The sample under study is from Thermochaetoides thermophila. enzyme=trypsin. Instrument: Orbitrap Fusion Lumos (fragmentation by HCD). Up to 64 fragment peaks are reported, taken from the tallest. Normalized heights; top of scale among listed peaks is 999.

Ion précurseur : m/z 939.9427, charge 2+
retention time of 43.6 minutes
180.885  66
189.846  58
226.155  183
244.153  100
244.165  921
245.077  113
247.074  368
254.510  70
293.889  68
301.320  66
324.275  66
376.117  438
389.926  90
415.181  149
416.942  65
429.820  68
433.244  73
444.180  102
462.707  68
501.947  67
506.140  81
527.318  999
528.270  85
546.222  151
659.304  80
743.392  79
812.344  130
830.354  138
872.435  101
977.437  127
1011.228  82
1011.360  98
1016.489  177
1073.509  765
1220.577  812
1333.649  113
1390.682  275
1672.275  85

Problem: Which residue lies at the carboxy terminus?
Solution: Lysine, K.

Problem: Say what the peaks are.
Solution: 244.165 -> y2, 527.318 -> y5, 743.392 -> y7, 872.435 -> y8, 1016.489 -> y10, 1073.509 -> y11, 1220.577 -> y12, 1333.649 -> y13, 1390.682 -> y14, 247.074 -> b2, 376.117 -> b3, 546.222 -> b5, 659.304 -> b6, 226.155 -> y2-H2O, 245.077 -> DE internal, 415.181 -> DELG internal

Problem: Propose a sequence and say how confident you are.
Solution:
#1 MDELGLFGGSETDPSVPK | 0.99